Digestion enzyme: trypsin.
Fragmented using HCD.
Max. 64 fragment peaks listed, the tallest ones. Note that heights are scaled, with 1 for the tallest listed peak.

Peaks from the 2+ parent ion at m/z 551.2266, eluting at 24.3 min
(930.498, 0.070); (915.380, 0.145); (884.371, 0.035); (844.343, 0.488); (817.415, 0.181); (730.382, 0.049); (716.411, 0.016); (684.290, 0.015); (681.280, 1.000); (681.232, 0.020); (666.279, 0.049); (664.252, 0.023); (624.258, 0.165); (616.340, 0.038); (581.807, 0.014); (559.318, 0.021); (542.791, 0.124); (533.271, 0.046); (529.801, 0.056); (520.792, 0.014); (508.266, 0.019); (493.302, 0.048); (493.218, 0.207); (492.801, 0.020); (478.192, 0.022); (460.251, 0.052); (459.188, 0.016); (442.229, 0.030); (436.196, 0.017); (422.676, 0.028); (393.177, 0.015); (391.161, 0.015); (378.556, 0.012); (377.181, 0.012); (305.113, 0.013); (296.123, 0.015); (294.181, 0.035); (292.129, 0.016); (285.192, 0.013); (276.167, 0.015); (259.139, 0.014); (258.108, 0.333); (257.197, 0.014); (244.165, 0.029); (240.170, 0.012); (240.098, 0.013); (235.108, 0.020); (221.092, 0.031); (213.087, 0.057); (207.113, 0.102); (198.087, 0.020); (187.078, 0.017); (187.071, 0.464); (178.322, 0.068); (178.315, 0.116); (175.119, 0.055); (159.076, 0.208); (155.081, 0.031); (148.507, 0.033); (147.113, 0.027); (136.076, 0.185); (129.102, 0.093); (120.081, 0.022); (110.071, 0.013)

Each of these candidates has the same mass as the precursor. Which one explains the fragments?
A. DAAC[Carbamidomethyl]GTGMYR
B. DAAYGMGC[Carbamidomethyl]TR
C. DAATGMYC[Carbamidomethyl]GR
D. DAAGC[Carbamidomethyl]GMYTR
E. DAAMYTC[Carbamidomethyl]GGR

DAAYGMGC[Carbamidomethyl]TR, choice B. Matched ions (b and y): 6 for A, 12 for B, 6 for C, 7 for D and 6 for E.

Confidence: 99%
What each peak is:
| m/z | ion |
|---|---|
| 136.08 | imm. Y |
| 159.08 | a2 |
| 175.12 | y1 |
| 187.07 | b2 |
| 207.11 | internal-AY-CO |
| 221.09 | internal-YG |
| 235.11 | internal-AY |
| 240.10 | b3-H2O |
| 258.11 | b3 |
| 259.14 | y2-NH3 |
| 276.17 | y2 |
| 292.13 | internal-AYG |
| 422.68 | y7(2+) |
| 436.20 | y3 |
| 478.19 | b5 |
| 493.22 | y4 |
| 624.26 | y5 |
| 664.25 | y6-NH3 |
| 681.28 | y6 |
| 844.34 | y7 |
| 915.38 | y8 |